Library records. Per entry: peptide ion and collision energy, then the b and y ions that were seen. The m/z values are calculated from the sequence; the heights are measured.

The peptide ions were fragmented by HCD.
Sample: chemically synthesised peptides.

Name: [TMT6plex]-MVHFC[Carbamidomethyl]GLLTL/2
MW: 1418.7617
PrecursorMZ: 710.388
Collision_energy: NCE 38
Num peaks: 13
132.102 10 y1
233.150 80 y2
361.211 60 b1
452.722 350 b5 2+
460.279 210 b2
481.233 999 b6 2+
537.775 180 b7 2+
594.317 10 b8 2+
597.338 390 b3
744.406 110 b4
904.437 20 b5
961.459 70 b6
1074.543 40 b7

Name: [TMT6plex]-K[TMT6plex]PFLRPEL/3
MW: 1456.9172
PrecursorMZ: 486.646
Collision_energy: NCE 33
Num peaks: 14
132.102 60 y1
294.218 999 b1 2+
342.744 20 b2 2+
358.197 170 y3
387.729 50 y6 2+
416.278 240 b3 2+
436.255 200 y7 2+
472.820 210 b4 2+
514.298 70 y4
550.871 100 b5 2+
587.428 90 b1
627.382 60 y5
774.451 90 y6
871.504 539 y7

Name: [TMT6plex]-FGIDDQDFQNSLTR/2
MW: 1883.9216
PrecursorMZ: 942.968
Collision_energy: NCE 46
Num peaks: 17
175.119 999 y1
276.167 170 y2
377.239 719 b1
389.251 120 y3
434.260 809 b2
476.283 180 y4
547.344 350 b3
662.371 569 b4
718.384 60 y6
777.398 609 b5
865.453 410 y7
905.457 100 b6
980.480 30 y8
1020.484 529 b7
1108.538 110 y9
1167.552 30 b8
1223.565 60 y10

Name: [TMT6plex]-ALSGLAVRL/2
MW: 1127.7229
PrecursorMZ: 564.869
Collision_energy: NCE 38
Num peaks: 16
132.102 60 y1
288.203 60 y2
301.207 450 b1
387.271 20 y3
414.291 230 b2
458.309 60 y4
499.321 450 b8 2+
501.323 150 b3
558.345 370 b4
571.393 40 y5
628.414 120 y6
671.429 569 b5
715.446 370 y7
742.466 999 b6
828.530 300 y8
841.534 240 b7

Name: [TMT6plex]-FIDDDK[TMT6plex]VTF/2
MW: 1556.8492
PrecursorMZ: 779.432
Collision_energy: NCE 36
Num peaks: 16
166.086 30 y1
267.134 40 y2
377.239 899 b1
490.323 380 b2
596.834 460 b6 2+
605.350 869 b3
646.369 300 b7 2+
696.892 140 b8 2+
720.377 629 b4
723.460 819 y4
835.404 999 b5
838.487 380 y5
953.514 380 y6
1068.541 350 y7
1181.625 250 y8
1192.661 50 b6

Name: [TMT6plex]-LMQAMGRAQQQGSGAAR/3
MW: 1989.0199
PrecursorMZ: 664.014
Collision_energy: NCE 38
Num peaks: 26
175.119 999 y1
343.254 454 b1
374.215 91 y4
461.247 91 y5
474.295 272 b2
509.280 182 b7 2+
518.268 363 y6
602.353 363 b3
608.828 91 b9 2+
646.327 272 y7
672.858 182 b10 2+
673.390 636 b4
694.844 272 y14 2+
736.887 182 b11 2+
758.874 272 y15 2+
765.398 182 b12 2+
774.385 182 y8
804.431 182 b5
808.914 182 b13 2+
824.394 818 y16 2+
837.424 454 b14 2+
861.452 91 b6
872.943 363 b15 2+
902.444 182 y9
908.461 363 b16 2+
973.481 272 y10

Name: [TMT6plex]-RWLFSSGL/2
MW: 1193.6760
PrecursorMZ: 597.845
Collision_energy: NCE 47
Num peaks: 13
132.102 999 y1
189.123 889 y2
276.155 120 y3
363.187 20 y4
386.271 929 b1
416.755 230 b4 2+
460.271 140 b5 2+
503.787 60 b6 2+
532.298 50 b7 2+
572.351 180 b2
685.435 210 b3
832.503 90 b4
919.535 30 b5

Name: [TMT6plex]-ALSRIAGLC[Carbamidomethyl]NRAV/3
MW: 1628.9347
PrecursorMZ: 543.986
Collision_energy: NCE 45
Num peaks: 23
118.086 220 y1
189.123 191 y2
301.207 808 b1
329.216 602 b4 2+
345.224 103 y3
385.758 73 b5 2+
414.291 999 b2
421.276 59 b6 2+
449.787 632 b7 2+
459.267 250 y4
501.323 500 b3
506.329 529 b8 2+
586.345 250 b9 2+
608.833 73 y11 2+
619.298 543 y5
643.366 353 b10 2+
665.375 103 y12 2+
732.382 162 y6
789.404 676 y7
860.441 852 y8
898.567 88 b7
973.525 367 y9
1129.626 73 y10

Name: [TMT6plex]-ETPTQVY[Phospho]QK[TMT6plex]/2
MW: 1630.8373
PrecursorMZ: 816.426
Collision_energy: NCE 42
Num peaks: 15
359.213 999 b1
376.276 519 y1
460.260 609 b2
504.334 270 y2
557.313 20 b3
658.361 120 b4
747.364 230 y3
786.419 300 b5
846.432 110 y4
885.488 130 b6
1075.539 40 y6
1128.518 30 b7
1172.591 100 y7
1256.576 20 b8
1273.639 20 y8